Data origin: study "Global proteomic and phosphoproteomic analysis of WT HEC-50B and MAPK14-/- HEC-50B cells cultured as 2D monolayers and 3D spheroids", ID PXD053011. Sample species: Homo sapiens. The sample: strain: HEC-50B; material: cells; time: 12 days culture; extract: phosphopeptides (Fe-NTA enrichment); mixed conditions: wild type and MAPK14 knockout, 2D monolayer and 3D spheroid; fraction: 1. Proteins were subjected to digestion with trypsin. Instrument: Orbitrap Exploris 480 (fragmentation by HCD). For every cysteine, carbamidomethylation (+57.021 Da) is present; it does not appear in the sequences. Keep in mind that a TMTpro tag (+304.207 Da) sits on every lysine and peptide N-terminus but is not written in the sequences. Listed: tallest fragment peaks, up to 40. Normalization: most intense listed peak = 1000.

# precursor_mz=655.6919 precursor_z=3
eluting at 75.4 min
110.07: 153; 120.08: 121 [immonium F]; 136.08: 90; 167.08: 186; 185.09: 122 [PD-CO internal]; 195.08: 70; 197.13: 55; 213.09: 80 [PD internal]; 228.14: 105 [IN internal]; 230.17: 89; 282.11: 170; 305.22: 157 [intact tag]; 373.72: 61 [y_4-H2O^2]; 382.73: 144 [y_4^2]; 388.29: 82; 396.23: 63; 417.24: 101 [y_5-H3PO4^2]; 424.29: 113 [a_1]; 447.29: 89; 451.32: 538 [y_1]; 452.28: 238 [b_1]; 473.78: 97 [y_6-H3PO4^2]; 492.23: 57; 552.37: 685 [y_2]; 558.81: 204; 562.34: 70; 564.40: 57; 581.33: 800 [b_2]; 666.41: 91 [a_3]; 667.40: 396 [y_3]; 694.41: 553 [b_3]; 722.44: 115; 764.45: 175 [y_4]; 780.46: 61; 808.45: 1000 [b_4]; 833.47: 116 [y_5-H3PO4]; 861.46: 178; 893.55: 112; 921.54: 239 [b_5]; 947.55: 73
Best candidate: FEINLIS(ph)PDTK (near certain)
Mods: phosphorylation on S7
Elemental formula: C74[13C]14H144N15[15N]4O28P
Calculated mass: 1964.0517 Da
Backbone bonds with an ion: 9 of 10